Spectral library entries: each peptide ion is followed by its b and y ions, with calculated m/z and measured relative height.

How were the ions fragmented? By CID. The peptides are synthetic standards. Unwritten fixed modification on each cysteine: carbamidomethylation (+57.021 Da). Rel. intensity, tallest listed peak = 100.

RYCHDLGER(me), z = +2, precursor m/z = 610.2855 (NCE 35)
189.135 (9) [y1]
320.172 (1) [b2]
366.648 (4) [b5++]
375.199 (2) [y3]
423.190 (2) [b6++]
451.701 (5) [b7++]
480.202 (4) [b3]
488.283 (91) [y4]
516.222 (12) [b8++]
532.235 (38) [y8++]
603.310 (6) [y5]
617.261 (4) [b4]
732.288 (100) [b5]
740.369 (4) [y6]
845.372 (6) [b6]
900.399 (4) [y7]
902.394 (2) [b7]
1031.436 (22) [b8]
1063.463 (6) [y8]

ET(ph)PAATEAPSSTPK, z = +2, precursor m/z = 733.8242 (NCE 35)
244.166 (7) [y2]
311.064 (9) [b2]
345.213 (6) [y3]
432.245 (3) [y4]
479.154 (6) [b4]
519.277 (3) [y5]
550.191 (6) [b5]
578.796 (100) [y12++]
616.330 (93) [y6]
651.239 (3) [b6]
669.303 (3) [y13++]
687.367 (74) [y7]
780.281 (3) [b7]
816.410 (51) [y8]
851.318 (4) [b8]
917.457 (99) [y9]
988.495 (33) [y10]
1059.532 (3) [y11]
1156.584 (26) [y12]
1223.483 (2) [b12]

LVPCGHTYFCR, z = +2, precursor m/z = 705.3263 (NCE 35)
599.250 (100) [y9++]
648.784 (2) [y10++]
940.409 (1) [y7]
1197.493 (6) [y9]

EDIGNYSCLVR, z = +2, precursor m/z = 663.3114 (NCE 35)
245.077 (6) [b2]
274.187 (14) [y2]
358.161 (6) [b3]
387.271 (14) [y3]
399.202 (1) [y6++]
415.182 (2) [b4]
456.224 (2) [y7++]
484.735 (7) [y8++]
529.225 (8) [b5]
541.277 (48) [y9++]
547.302 (30) [y4]
598.790 (3) [y10++]
634.334 (100) [y5]
692.289 (13) [b6]
779.321 (5) [b7]
797.397 (60) [y6]
911.440 (23) [y7]
939.351 (2) [b8]
968.462 (60) [y8]
1052.435 (4) [b9]
1081.546 (8) [y9]
1151.504 (14) [b10]

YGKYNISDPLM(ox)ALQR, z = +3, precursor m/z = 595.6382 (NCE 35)
175.119 (4) [y1]
208.634 (1) [y3++]
221.092 (2) [b2]
244.153 (3) [y4++]
303.178 (9) [y2]
313.650 (1) [b5++]
317.671 (6) [y5++]
349.187 (1) [b3]
370.192 (2) [b6++]
374.213 (3) [y6++]
413.708 (8) [b7++]
416.262 (13) [y3]
422.739 (100) [y7++]
471.222 (18) [b8++]
480.253 (26) [y8++]
487.299 (33) [y4]
512.250 (4) [b4]
519.748 (9) [b9++]
523.769 (34) [y9++]
576.290 (45) [b10++]
580.311 (22) [y10++]
626.293 (10) [b5]
634.334 (45) [y5]
637.332 (2) [y11++]
649.808 (12) [b11++]
685.326 (13) [b12++]
718.864 (4) [y12++]
739.377 (27) [b6]
741.869 (13) [b13++]
747.418 (9) [y6]
782.911 (5) [y13++]
805.898 (12) [b14++]
811.422 (5) [y14++]
826.409 (12) [b7]
844.471 (17) [y7]
941.436 (26) [b8]
959.498 (3) [y8]
1046.530 (3) [y9]
1151.573 (2) [b10]